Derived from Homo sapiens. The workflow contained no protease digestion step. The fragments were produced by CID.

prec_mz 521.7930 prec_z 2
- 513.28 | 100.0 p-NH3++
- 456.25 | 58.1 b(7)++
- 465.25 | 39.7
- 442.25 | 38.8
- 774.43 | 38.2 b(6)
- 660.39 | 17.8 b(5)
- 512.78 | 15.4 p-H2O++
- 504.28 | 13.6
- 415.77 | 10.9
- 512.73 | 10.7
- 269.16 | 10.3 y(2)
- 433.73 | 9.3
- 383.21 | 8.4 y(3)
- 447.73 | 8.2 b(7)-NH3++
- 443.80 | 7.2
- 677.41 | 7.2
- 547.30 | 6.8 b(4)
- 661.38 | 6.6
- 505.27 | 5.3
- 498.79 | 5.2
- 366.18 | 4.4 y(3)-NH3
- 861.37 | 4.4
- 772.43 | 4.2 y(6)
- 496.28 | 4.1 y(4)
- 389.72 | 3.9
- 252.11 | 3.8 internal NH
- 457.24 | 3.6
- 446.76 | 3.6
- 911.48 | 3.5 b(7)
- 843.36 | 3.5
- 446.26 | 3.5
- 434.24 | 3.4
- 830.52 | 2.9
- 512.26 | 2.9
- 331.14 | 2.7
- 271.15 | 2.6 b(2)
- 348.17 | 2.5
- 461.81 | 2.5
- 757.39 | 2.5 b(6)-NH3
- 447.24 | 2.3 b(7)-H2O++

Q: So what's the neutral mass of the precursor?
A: Using (m/z − 1.00728) × 2, the mass is 1041.571 Da.

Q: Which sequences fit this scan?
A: NRYLINHL
Match confidence: almost certain
Alternatives: nothing close

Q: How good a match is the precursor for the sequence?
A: Calculated m/z: 521.7933; error: -0.5 ppm.

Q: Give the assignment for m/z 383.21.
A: The m/z 383.21 peak is y(3), meaning the last 3 residues (NHL), charge 1+.

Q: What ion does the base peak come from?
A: The ion p-NH3++ gives the peak at m/z 513.28; it corresponds to the whole peptide after loss of ammonia.